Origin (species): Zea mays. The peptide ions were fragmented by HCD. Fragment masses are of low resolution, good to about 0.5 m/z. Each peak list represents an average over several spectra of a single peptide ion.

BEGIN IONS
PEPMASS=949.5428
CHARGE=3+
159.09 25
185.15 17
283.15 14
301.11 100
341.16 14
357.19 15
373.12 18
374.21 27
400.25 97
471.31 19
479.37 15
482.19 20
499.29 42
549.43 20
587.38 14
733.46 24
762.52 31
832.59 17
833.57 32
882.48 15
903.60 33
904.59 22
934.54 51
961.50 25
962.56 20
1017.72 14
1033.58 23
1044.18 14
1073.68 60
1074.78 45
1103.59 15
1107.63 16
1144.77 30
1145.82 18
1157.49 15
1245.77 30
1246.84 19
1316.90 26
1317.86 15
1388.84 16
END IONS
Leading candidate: DQGVVPPALVAAAAAGAAATAGIAVVLFNLK [fairly confident, 90%]
Modified residues: none; Chemical formula: C130H216N34O37; Share of listed intensity explained: 64%
What each peak is:
| m/z | ion |
|---|---|
| 374.21 | y3 +NLK |
| 733.46 | y6 +VLF |
| 832.59 | y7 +V |
| 903.60 | y8 +A |
| 1073.68 | y10 +GI |
| 1144.77 | y11 +A |
| 1245.77 | y12 +T |
| 1316.90 | y13 +A |
| 301.11 | b3 +DQG |
| 400.25 | b4 +V |
| 499.29 | b5 +V |
| 1388.84 | b16 |
| 357.19 | y3-17 |
| 283.15 | b3-18 |
| 482.19 | b5-17 |
| 471.31 | a5 |
| 904.59 | y8 isotope |
| 1074.78 | y10 isotope |
| 1145.82 | y11 isotope |
| 1246.84 | y12 isotope |
| 1317.86 | y13 isotope |